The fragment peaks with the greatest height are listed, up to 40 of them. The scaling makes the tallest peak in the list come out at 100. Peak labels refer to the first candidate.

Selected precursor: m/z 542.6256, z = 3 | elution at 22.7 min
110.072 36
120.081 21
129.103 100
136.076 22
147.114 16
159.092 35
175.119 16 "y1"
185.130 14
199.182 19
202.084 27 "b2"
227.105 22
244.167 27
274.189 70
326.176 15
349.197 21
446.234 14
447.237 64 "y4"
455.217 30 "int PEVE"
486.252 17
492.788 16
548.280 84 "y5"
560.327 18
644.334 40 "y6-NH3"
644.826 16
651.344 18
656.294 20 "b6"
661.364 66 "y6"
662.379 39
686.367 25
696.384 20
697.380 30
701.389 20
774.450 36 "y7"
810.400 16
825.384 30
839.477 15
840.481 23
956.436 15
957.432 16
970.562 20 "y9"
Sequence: SNPEVEPVILTGQSR - 0.99
Mods: none
Chemical formula: C69H116N20O25
Precursor error: +7.9 ppm
Share of listed intensity explained: 34%
Backbone bonds with an ion: 7 of 14
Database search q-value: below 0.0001
From protein: Ferredoxin (DEACI_1551, A0A8S0W3F2)
Protein positions: 2-16
Taxon: Acididesulfobacillus acetoxydans
Observed mass: 1624.855 Da

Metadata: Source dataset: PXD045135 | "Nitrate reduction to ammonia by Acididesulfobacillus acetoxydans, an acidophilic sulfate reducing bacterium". Organism of origin: Acididesulfobacillus acetoxydans. Conditions of this sample: strain: DSM 29876; material: cells; medium: anoxic basal medium with glycerol and yeast extract; time: mid-exponential phase; treatment: nitrate as electron acceptor (20 mM nitrate). Enzyme: trypsin. The instrument in this experiment was Orbitrap Exploris 480; ions were fragmented by HCD.